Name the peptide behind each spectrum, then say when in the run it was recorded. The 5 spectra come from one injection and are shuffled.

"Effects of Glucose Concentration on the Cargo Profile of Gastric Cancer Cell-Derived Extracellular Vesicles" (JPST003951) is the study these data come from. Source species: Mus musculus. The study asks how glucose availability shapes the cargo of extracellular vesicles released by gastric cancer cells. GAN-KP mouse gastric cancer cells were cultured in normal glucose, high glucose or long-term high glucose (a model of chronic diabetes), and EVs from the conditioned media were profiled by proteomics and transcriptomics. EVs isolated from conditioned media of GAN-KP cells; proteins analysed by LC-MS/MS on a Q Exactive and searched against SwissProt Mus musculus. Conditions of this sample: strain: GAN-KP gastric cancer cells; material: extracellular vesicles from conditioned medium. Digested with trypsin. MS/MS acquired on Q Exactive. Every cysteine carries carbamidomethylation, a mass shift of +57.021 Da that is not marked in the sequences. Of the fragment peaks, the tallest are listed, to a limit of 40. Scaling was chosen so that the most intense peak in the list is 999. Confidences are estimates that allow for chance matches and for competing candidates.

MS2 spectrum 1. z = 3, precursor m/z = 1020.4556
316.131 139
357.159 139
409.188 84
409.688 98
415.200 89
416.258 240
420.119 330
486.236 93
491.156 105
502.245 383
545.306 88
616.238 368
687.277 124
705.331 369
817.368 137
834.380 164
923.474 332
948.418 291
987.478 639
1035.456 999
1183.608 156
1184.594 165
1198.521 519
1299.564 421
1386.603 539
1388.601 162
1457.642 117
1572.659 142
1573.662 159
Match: KNVCPAM(ox)VAPVCGSDASTYSNECELQR
Posterior probability: 0.99
Also possible: n/a
What each peak is: 1035.456 y8, 987.478 b9, 1386.603 y11, 1198.521 y9, 1299.564 y10, 502.245 b4, 705.331 y5, 616.238 int(PVCGSD), 923.474 b9-CH4SO, 420.119 int(CGSD), 948.418 y7, 416.258 y3, 834.380 y6, 1573.662 y13 M+1, 1183.608 b11, 1572.659 y13, 316.131 int(PAM(ox)), 357.159 int(VCP), 817.368 b7, 1457.642 y12, 491.156 int(SNEC), 486.236 int(PAM(ox)VA), 415.200 int(PAM(ox)V), 545.306 y4, 409.188 b7^2
RT (min): 27.2

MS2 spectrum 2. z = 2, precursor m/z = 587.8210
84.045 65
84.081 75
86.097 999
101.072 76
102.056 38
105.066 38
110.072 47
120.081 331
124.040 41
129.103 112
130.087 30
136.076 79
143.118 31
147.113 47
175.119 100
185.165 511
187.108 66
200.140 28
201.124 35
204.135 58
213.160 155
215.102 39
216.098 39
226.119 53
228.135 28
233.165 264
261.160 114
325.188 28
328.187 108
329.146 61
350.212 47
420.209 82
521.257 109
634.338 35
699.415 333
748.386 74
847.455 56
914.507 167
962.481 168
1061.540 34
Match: IVDVNLTSEGK
Posterior probability: 0.99
Also possible: n/a
What each peak is: 86.097 immonium L/I, 185.165 a2, 962.481 y9, 213.160 b2, 129.103 y1-H2O, 521.257 y5, 328.187 b3, 420.209 y4, 84.081 immonium K-NH3, 748.386 y7, 187.108 y2-NH3, 84.045 immonium E-H2O, 329.146 int(DVN), 204.135 y2, 847.455 y8, 147.113 y1, 215.102 int(VD), 102.056 immonium E, 634.338 y6, 1061.540 y10, 130.087 y1-NH3, 200.140 int(NL-CO), 228.135 int(NL)
RT (min): 24.4

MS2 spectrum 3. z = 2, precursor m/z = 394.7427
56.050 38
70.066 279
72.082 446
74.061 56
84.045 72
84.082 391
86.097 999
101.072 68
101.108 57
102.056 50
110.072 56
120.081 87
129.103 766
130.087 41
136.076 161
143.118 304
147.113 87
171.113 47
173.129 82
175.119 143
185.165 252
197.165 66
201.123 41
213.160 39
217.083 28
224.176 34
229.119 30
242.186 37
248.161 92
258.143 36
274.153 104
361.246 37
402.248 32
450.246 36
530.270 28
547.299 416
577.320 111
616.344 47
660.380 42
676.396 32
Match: KIAAMVR
Posterior probability: 0.85
Also possible: n/a
What each peak is: 86.097 immonium L/I, 72.082 immonium V, 547.299 y5, 84.082 immonium K-NH3, 175.119 y1, 274.153 y5^2, 101.108 a1, 660.380 y6, 242.186 b2, 224.176 b2-H2O, 530.270 y5-NH3
RT (min): 17.3

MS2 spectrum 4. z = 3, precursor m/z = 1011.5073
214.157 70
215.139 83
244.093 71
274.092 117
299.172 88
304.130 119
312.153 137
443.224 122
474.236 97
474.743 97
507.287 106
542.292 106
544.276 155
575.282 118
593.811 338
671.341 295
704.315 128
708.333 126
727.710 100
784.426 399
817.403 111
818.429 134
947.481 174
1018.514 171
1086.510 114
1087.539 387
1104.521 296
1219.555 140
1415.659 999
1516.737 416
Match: AGDKAVEIYASVAQLTPVDSEALENEANK
Posterior probability: 0.99
Also possible: n/a
What each peak is: 1415.659 y13, 1516.737 y14, 784.426 b8, 1087.539 b11-H2O, 593.811 b12-H2O^2, 1104.521 y10, 671.341 b7, 947.481 b9, 1018.514 b10, 544.276 b11-H2O^2, 1219.555 y11, 312.153 int(PVD), 704.315 y6, 708.333 y13^2, 443.224 b5, 575.282 y5, 1086.510 y10-H2O, 817.403 y7, 542.292 b6, 474.236 b9^2, 299.172 int(VAQ), 215.139 int(LT), 244.093 b3
RT (min): 54.0

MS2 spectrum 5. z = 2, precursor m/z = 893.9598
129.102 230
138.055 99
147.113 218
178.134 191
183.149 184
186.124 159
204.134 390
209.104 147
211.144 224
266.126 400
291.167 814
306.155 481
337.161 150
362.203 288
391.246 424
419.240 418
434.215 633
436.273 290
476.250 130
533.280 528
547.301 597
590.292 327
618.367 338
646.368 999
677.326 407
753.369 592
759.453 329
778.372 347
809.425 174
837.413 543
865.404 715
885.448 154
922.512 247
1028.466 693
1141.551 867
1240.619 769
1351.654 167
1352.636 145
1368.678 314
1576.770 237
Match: IPAHQVLYSTSGGNASGK
Posterior probability: 0.99
Also possible: n/a
What each peak is: 646.368 b6, 1141.551 y12, 291.167 y3, 1240.619 y13, 865.404 y10, 1028.466 y11, 434.215 int(PAHQ), 547.301 b5, 753.369 y15^2, 837.413 y17^2, 533.280 int(PAHQV), 306.155 int(PAH), 391.246 a4, 419.240 b4, 677.326 y8, 266.126 int(HQ), 204.134 y2, 778.372 y9, 759.453 b7, 590.292 y7, 1368.678 y14, 362.203 y4, 922.512 b8, 1576.770 y16, 129.102 y1-H2O, 211.144 b2, 147.113 y1, 183.149 a2, 1351.654 y14-NH3, 186.124 y2-H2O, 885.448 precursor-NH3^2, 337.161 int(AHQ), 209.104 int(AH), 476.250 y5
RT (min): 15.5